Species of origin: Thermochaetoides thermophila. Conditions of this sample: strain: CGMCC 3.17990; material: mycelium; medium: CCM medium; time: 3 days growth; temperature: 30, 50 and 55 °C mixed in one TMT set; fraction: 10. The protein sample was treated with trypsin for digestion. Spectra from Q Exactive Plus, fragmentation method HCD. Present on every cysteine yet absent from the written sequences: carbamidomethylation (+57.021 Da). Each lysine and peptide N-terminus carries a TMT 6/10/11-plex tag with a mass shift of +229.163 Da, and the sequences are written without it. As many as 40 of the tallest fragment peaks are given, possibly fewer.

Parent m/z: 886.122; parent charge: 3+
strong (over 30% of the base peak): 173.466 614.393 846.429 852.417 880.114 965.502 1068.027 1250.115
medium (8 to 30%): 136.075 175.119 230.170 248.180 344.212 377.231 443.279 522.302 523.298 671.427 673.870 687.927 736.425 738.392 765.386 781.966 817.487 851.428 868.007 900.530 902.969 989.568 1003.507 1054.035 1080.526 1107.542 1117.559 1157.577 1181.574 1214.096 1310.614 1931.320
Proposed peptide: NVGPRPGVGGPEETDISGGEVFTR
Est. probability: 0.99
Modifications: only the fixed ones | Elemental formula: C111[13C]4H183N32[15N]O39 | Monoisotopic mass: 2655.3455 Da | Matched intensity: 58% | Bonds covered: 13 of 23 | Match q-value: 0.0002 | Source protein: Putative chromatin structure remodeling complex protein (CTHT_0037900, G0S882) | Precursor neutral mass: 2655.344 Da
Annotation:
ion	m/z
y1	175.119
cleaved tag	230.170
b1	344.212
b5^2	377.231
b2	443.279
y4	522.302
b12^2	673.870
b5-NH3	736.425
b13^2	738.392
y7	765.386
b15^2	846.429
y8	852.417
precursor-H2O^3	880.114
b16^2	902.969
y9	965.502
b8-NH3	989.568
b19^2	1003.507
b20^2	1068.027
y10	1080.526
y22^2	1107.542
b21^2	1117.559
y11	1181.574
y12	1310.614